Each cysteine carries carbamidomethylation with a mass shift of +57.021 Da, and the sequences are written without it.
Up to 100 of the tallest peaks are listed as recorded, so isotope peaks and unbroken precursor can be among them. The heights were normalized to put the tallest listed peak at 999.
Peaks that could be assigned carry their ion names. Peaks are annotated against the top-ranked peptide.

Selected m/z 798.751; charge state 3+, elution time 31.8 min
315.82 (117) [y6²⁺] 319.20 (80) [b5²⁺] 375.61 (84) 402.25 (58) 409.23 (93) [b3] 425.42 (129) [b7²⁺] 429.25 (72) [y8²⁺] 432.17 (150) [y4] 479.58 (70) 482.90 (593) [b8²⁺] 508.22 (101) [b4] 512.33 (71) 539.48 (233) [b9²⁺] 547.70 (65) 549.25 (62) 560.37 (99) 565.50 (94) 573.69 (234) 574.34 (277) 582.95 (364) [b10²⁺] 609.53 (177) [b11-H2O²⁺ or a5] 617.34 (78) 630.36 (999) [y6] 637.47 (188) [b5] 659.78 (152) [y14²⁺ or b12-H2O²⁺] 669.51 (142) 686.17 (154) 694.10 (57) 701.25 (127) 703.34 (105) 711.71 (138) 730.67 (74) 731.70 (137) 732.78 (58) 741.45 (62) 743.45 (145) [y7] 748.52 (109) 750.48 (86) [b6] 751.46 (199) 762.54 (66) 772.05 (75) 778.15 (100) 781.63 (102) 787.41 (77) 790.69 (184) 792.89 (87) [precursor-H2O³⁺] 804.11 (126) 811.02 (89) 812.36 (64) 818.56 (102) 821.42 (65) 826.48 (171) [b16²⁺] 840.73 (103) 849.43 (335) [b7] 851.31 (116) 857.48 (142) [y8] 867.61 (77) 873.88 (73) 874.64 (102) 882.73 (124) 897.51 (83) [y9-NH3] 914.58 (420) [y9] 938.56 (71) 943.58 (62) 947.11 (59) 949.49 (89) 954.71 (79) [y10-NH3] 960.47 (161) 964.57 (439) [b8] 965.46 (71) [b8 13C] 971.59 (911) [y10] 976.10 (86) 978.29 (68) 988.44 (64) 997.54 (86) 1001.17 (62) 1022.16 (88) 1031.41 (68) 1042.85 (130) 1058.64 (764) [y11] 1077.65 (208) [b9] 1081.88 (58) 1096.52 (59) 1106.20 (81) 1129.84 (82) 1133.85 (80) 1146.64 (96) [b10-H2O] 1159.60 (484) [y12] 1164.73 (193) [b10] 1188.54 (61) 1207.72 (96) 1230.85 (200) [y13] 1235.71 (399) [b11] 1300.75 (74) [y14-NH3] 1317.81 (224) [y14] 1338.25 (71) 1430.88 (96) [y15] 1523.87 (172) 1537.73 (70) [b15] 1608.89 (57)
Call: DRHVELVDLSATSGGNLPTASVR 98%
Elemental formula: C100H168N32O36; Backbone bonds with an ion: 16 of 22; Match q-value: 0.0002; Observed mass: 2393.231 Da

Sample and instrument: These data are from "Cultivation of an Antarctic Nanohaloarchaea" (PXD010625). Conditions of this sample: run type: fraction series; organism: Candidatus Nanohaloarchaeum antarcticus with Halorubrum lacusprofundi (enrichment co-culture); material: cells (whole cell protein extract); extract: SDS-PAGE gel slice, in-gel trypsin digest; fraction: gel slice 52-95 kDa. Proteolysis was carried out with trypsin. Run on Orbitrap Fusion Lumos. Fragment masses are of low resolution, good to about 0.5 m/z.